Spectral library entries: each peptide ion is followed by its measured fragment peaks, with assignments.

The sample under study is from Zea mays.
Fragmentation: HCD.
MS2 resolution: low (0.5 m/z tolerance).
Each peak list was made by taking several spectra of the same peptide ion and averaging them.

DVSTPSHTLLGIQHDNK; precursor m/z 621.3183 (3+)
129.23 / 13 y(1)-H2O, 142.19 / 9, 175.14 / 7, 187.13 / 100 a(2), 188.14 / 7,
215.14 / 18 b(2), 233.13 / 10, 261.17 / 18 y(2), 284.22 / 9 b(3)-H2O, 367.20 / 7,
445.32 / 8, 510.50 / 7 y(9)-H2O²⁺, 513.33 / 12 y(4), 574.39 / 7, 629.57 / 8 y(11)-H2O²⁺,
638.51 / 8 y(11)²⁺, 649.56 / 7, 688.45 / 19, 721.68 / 14 y(13)-H2O²⁺, 730.63 / 38 y(13)²⁺,
731.47 / 16, 732.43 / 7, 759.48 / 29, 760.55 / 9, 781.18 / 9 y(14)²⁺,
798.70 / 7, 811.50 / 20 y(7), 812.48 / 7 y(7) M+1, 815.76 / 11, 816.55 / 13,
824.69 / 18 y(15)²⁺, 844.50 / 25, 845.48 / 11, 875.71 / 15, 922.58 / 11,
924.55 / 13 y(8), 1019.54 / 35, 1020.58 / 14, 1037.75 / 10 y(9), 1138.71 / 10 y(10)
Est. probability: 0.99